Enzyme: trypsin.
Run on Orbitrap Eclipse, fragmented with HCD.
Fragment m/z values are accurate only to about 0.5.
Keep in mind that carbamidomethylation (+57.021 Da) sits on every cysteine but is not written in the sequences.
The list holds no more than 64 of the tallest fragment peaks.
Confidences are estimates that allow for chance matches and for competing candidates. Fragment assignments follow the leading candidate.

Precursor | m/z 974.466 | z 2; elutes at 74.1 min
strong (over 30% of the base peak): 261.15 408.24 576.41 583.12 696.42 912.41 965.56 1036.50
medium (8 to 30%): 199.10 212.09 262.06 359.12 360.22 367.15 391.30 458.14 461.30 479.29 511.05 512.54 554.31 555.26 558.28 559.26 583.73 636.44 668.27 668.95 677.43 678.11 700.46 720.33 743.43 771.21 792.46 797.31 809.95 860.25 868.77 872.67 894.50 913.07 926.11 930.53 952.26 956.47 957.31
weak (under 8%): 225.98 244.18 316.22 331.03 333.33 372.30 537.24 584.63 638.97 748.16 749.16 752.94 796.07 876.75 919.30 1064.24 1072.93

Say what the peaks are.
y2 = 261.15, y3 = 408.24, y4 = 479.29, y6 = 677.43, y7 = 792.46, y9 = 1036.50, y16++ = 926.11, b2 = 212.09, b3 = 359.12, b5 = 583.12, b6 = 696.42, b7 = 797.31, b8 = 912.41, b11++ = 636.44, y2-NH3 = 244.18, y5-H2O = 558.28, b8-H2O = 894.50, a3 = 331.03, a5 = 555.26, a6 = 668.27, y4-H2O or y8-H2O++ = 461.30, y5 or y10++ = 576.41, precursor-H2O++ = 965.56

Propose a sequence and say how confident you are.
PNFSHLTDPFDTPAFNK
Probability: 0.99
Close rivals: nothing close

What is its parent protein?
Nardilysin (Nrdc, Q8BHG1), residues 422 to 438.

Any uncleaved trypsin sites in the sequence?
Zero.